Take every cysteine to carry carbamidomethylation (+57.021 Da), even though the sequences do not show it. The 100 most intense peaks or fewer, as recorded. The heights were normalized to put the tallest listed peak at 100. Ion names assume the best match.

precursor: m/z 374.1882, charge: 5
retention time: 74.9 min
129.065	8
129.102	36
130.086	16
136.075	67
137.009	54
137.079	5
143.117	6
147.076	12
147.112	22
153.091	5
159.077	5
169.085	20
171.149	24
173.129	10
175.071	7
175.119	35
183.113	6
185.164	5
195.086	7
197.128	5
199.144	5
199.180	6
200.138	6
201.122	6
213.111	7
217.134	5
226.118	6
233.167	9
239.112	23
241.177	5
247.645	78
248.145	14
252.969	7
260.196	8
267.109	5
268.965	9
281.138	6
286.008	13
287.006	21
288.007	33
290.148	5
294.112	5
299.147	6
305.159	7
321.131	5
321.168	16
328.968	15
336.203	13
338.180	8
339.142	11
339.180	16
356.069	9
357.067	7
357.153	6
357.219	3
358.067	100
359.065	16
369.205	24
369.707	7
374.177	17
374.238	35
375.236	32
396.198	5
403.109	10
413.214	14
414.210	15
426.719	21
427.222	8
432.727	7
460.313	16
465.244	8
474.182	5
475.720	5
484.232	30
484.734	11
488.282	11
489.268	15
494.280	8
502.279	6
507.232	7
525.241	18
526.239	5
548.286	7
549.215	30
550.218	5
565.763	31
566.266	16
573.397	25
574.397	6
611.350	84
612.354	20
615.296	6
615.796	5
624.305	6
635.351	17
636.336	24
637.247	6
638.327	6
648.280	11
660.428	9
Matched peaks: 175.12 [y1 +R]; 494.28 [y3 +YR]; 247.65 [y3++]; 305.16 [y4++ +D]; 426.72 [y6++ +DK]; 484.23 [y7++ +D]; 615.30 [y9++ +VY]; 638.33 [b6]; 369.21 [b7++ +V]; 565.76 [b10++ +YDD]; 475.72 [y7-NH3++]; 197.13 [b2-H2O]; 474.18 [int(DDKD)]; 136.08 [imm. Y]; 137.08 [imm. Y 13C]; 248.15 [y3++ 13C]; 369.71 [b7++ 13C]; 427.22 [y6++ 13C]; 484.73 [y7++ 13C]; 566.27 [b10++ 13C]; 615.80 [y9++ 13C]
Best hit: ITHTGQVYDDKDYRR
Chance of being right: 99%
Mods: none
Calculated monoisotopic mass: 1865.9020 Da
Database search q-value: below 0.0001

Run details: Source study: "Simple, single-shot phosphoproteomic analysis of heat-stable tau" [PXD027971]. The study's record names Macaca mulatta and Rattus norvegicus. Recorded for this sample: material: dorsolateral prefrontal cortex; time: 15.5 years of age; age group: young; extract: heat-stable fraction, total lysate (unenriched). The sample was digested using trypsin. For these measurements the instrument was Q Exactive.